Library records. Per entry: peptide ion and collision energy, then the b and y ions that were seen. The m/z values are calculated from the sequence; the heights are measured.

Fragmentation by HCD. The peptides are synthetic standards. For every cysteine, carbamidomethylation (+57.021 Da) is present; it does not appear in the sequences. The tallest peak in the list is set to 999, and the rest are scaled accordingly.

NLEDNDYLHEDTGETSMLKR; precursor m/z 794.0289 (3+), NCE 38
175.119	999	y1
228.134	483	b2
303.214	64	y2
357.177	97	b3
368.213	64	y6++
416.298	161	y3
547.338	97	y4
634.370	354	y5
702.333	838	y12++
735.418	354	y6
758.875	193	y13++
840.406	97	y14++
864.461	97	y7
921.482	354	y8
1022.530	806	y9
1076.976	193	y18++
1137.557	774	y10
1266.599	935	y11
1403.658	677	y12
1516.742	97	y13

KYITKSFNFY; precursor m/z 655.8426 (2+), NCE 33
182.081	999	y1
292.166	232	b2
329.150	418	y2
405.250	325	b3
434.750	46	b7++
491.771	46	b8++
506.297	209	b4
565.306	93	b9++
634.392	116	b5
721.424	46	b6
805.388	163	y6
868.493	93	b7
906.436	325	y7
982.536	163	b8
1019.520	256	y8
1182.583	163	y9

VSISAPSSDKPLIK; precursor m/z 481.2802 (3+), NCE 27
147.113	70	y1
187.108	240	b2
260.197	20	y2
444.263	20	y8++
470.334	60	y4
492.790	999	y9++
528.308	320	y10++
571.824	679	y11++
598.429	60	y5
628.366	529	y12++
671.882	629	y13++
713.456	20	y6
800.488	50	y7
887.520	60	y8
984.572	350	y9
1055.609	30	y10
1142.642	70	y11